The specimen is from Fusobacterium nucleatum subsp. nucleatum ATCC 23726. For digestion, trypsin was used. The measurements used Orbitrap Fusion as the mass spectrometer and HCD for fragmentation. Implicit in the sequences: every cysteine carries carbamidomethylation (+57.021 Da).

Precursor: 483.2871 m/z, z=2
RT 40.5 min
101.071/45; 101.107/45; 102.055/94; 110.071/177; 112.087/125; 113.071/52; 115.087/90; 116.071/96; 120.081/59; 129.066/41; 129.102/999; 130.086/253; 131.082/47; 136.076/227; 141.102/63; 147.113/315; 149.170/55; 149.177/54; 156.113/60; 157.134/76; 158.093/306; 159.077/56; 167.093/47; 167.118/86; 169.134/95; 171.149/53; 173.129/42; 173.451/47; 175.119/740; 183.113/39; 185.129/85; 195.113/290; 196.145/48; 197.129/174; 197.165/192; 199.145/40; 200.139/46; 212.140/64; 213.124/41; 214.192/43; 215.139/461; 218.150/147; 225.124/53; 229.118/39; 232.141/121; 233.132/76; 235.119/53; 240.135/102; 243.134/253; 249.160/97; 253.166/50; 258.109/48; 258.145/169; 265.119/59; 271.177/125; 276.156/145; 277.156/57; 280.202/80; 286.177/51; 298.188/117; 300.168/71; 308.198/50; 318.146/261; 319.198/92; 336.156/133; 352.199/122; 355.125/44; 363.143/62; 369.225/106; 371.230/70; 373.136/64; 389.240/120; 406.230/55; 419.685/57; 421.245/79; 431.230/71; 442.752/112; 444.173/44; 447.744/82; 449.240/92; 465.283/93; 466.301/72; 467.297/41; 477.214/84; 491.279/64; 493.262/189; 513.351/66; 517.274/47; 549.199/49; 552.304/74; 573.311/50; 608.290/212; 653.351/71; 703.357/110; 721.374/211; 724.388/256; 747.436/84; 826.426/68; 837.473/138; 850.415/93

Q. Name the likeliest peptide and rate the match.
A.
#1 KIATYIEK (prob. 0.99)

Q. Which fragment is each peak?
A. {"147.113": "y1", "276.156": "y2", "389.240": "y3", "552.304": "y4", "653.351": "y5", "724.388": "y6", "837.473": "y7", "129.102": "y1-18", "130.086": "y1-17", "258.145": "y2-18", "371.230": "y3-18", "101.107": "a1", "214.192": "a2", "102.055": "immonium E", "136.076": "immonium Y"}